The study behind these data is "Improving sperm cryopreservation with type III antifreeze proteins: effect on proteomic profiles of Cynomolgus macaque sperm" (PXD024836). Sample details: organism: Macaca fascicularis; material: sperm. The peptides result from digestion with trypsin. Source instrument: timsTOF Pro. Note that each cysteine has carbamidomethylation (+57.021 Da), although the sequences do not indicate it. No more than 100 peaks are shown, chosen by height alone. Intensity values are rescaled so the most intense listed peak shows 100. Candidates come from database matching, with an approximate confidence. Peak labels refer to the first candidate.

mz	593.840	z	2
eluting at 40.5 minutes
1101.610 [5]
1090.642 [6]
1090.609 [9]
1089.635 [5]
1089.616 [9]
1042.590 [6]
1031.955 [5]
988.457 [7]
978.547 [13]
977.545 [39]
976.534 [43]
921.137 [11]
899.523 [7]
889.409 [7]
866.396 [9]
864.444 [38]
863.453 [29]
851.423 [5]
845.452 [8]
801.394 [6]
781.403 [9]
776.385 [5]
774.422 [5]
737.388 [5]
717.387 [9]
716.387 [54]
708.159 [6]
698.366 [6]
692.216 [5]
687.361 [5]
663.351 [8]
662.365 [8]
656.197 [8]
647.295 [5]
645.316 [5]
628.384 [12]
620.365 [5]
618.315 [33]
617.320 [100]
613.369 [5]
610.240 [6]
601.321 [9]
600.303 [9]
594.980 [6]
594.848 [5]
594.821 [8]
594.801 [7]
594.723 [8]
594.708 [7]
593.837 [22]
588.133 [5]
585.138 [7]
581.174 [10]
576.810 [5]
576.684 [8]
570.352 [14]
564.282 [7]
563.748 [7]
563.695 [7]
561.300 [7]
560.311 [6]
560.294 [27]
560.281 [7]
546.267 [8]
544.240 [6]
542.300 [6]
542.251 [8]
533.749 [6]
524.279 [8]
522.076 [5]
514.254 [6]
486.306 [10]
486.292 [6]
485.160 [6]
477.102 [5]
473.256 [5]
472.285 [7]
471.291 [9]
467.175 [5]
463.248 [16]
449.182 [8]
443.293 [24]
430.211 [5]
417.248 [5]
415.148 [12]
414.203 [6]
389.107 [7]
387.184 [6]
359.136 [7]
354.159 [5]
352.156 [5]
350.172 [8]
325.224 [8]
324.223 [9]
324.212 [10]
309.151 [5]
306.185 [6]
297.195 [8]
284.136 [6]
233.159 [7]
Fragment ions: y5 = 463.25, y6 = 560.29, y7 = 617.32, y8 = 716.39, y9 = 863.45, y10 = 976.53, y11 = 1089.62, b3 = 324.22, b4 = 471.29, b5 = 570.35, y9-H2O = 845.45, p²⁺ = 593.84, internal LFVG = 417.25, y6 M+1 = 561.30, y8 M+1 = 717.39, y10 M+1 = 977.55, y10 M+2 = 978.55
Possible peptides:
  PILFVGPTGTGK, 50%
  PLLFVGPTGTGK, 50%